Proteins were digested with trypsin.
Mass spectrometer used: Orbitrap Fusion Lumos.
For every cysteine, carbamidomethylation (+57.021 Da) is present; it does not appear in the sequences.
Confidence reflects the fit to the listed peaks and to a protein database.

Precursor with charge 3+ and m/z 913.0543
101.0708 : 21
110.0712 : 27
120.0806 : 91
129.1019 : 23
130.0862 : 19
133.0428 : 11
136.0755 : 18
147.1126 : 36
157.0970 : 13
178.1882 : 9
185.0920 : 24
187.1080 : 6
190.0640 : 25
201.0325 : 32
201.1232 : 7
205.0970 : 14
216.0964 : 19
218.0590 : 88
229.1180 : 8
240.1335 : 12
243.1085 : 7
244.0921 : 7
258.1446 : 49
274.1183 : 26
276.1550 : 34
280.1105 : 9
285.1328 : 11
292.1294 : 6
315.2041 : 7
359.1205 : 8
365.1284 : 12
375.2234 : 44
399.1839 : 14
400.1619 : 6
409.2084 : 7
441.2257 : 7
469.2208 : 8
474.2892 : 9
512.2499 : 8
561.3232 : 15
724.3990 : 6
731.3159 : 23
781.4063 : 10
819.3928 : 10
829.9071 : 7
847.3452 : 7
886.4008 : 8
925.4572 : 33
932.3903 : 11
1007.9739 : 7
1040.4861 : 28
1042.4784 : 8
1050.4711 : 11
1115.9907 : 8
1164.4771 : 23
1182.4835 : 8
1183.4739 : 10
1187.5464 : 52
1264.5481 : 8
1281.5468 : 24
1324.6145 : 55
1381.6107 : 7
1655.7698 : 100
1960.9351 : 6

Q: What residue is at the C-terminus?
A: Residue: lysine (K).

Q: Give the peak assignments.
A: {"y(1)+": 147.1126, "y(2)+": 276.1550, "y(3)+": 375.2234, "y(4)+": 474.2892, "y(5)+": 561.3232, "y(7)+": 781.4063, "y(9)+": 925.4572, "y(10)+": 1040.4861, "y(11)+": 1187.5464, "y(12)+": 1324.6145, "y(15)+": 1655.7698, "b(2)+": 218.0590, "b(3)+": 365.1284, "y(1)-H2O+": 129.1019, "y(1)-NH3+": 130.0862, "y(2)-H2O+": 258.1446, "a(2)+": 190.0640, "internal PS-CO": 157.0970, "internal PS": 185.0920, "internal SV": 187.1080, "internal VE-CO": 201.1232, "internal FG": 205.0970, "internal SQ": 216.0964, "internal VE": 229.1180, "internal QN": 243.1085, "internal NE": 244.0921, "internal FGS-H2O": 274.1183, "internal FH": 285.1328, "internal FGS": 292.1294, "internal NED": 359.1205, "internal HFD": 400.1619, "internal PSFH": 469.2208, "internal PSFHFD": 731.3159, "imm Q": 101.0708, "imm H": 110.0712, "imm F": 120.0806, "imm C(cam)": 133.0428, "imm Y": 136.0755}

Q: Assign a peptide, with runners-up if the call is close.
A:
1. GCFGSSQNEDPSFHFDGSGYSVVEK	secure, 99%

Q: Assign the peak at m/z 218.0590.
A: m/z 218.0590 is labelled b(2)+, which refers to the first 2 residues (GC), charge 1+.

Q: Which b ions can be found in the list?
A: b2 and b3.